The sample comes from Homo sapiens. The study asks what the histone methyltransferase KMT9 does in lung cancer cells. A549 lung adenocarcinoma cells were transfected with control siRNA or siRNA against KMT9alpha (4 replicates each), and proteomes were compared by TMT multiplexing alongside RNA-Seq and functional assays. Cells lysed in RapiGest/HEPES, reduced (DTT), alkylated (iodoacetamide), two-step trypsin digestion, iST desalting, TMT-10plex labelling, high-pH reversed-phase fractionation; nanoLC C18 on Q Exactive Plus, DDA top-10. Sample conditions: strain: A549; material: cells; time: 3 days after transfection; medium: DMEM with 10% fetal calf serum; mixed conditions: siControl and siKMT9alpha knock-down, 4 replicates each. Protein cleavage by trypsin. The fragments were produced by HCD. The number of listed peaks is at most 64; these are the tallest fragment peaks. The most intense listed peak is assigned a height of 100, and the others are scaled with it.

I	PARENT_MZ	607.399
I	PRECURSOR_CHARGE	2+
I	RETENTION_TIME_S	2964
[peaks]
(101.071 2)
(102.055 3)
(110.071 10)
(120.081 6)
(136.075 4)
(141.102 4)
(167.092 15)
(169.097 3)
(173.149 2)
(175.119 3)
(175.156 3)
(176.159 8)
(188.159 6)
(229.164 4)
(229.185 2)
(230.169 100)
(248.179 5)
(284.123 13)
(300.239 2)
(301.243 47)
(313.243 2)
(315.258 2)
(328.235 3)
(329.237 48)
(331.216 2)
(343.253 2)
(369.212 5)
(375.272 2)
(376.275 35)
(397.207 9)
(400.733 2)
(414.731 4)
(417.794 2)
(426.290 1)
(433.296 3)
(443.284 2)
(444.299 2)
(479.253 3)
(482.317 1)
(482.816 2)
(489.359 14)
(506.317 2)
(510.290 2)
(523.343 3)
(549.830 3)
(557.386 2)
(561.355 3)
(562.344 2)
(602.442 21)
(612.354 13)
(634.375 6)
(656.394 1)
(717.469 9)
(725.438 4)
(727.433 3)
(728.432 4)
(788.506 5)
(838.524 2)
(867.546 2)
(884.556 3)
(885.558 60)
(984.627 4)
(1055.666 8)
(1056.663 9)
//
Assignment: [+229.1629]-VPADLLK[+229.1629] (prob. 99%)
Mods: a TMT 6/10/11-plex tag on the N-terminus and a TMT 6/10/11-plex tag on K7; Chemical formula: C51[13C]8H102N10[15N]2O14; Theoretical neutral mass: 1212.7848 Da; Bonds covered: 6 of 6; Measured neutral mass: 1212.783 Da; Residues the ladder does not order: none
Fragment matches: y1 = 376.275, y2 = 489.359, y3 = 602.442, y4 = 717.469, y5 = 788.506, y6 = 885.558, y6^2 = 443.284, b1 = 329.237, b2 = 426.290, b4 = 612.354, b5 = 725.438, b6 = 838.524, y6-H2O = 867.546, a1 = 301.243, int(PA-CO) = 141.102, int(PA) = 169.097, int(PAD) = 284.123, int(PADL) = 397.207, int(PADLL) = 510.290, whole tag = 230.169